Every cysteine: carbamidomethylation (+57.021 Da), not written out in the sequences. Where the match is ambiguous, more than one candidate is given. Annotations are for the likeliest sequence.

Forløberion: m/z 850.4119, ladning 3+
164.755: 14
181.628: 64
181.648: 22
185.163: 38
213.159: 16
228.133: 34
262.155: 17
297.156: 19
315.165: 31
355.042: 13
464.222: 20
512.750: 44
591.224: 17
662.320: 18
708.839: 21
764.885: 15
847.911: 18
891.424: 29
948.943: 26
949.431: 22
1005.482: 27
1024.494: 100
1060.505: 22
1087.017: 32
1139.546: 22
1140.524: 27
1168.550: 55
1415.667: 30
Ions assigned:
ion	m/z
y5	662.320
y7^2	464.222
y8	1024.494
y8^2	512.750
y11	1415.667
y12^2	764.885
b2	228.133
b3	315.165
b3-H2O	297.156
ID: INSVQQGMYIYLDPHQDVWSR (confidence 90%)
Mass error: -1.2 ppm | Protein's organism: Saccharomyces cerevisiae | Measured neutral mass: 2548.214 Da | Stretches of unproven order: I1-N2, V4-Y9, Y11-D13, H15-Q16, D17-R21

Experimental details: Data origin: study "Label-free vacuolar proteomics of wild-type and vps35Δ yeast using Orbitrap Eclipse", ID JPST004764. Material from Saccharomyces cerevisiae was analysed. Experimental condition: strain: BY4741; material: isolated vacuoles; genotype: vps35 deletion; time: stationary phase. The protease here was trypsin. Precursors were fragmented using HCD; instrument: Orbitrap Eclipse.